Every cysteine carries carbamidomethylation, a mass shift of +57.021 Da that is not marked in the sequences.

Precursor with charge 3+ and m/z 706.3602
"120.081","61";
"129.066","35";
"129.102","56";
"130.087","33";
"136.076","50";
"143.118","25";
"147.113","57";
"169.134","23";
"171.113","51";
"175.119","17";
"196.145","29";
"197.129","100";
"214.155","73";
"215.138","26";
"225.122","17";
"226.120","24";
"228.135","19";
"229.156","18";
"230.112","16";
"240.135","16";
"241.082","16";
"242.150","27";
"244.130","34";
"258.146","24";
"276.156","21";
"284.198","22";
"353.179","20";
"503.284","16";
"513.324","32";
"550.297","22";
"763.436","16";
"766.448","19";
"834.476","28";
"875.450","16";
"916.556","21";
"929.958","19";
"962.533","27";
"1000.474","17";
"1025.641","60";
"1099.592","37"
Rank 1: QIQEENYLHQAFLNLEK
Estimated confidence: 0.99
Modified residues: none
Elemental formula: C95H145N25O30
Precursor error: -0.1 ppm
Matched intensity: 52%
Backbone bonds with an ion: 8 of 16
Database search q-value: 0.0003
Neutral mass: 2116.059 Da
Order not shown by the fragments: Q1-I2, Q3-L8, F12-L13, N14-L15
Peak identities: y1+ +K at 147.113, y2+ +E at 276.156, y4+ +NL at 503.284, y6+ +FL at 763.436, y7+ +A at 834.476, y8+ +Q at 962.533, y9+ +H at 1099.592, y9++ at 550.297, b2+ +QI at 242.150, y1-H2O+ at 129.102, y1-NH3+ at 130.087, y2-H2O+ at 258.146, y15-NH3++ at 929.958, b2-NH3+ at 225.122, b3-NH3+ at 353.179, b8-H2O+ at 1000.474, a2+ at 214.155, internal LN at 228.135, imm. F at 120.081, imm. Y at 136.076

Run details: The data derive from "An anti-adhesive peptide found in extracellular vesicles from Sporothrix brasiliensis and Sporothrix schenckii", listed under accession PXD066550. Sample species: Sporothrix sp. Proteins were cut into peptides with trypsin. The mass spectrometer used was Orbitrap Exploris 480, with HCD as the fragmentation method.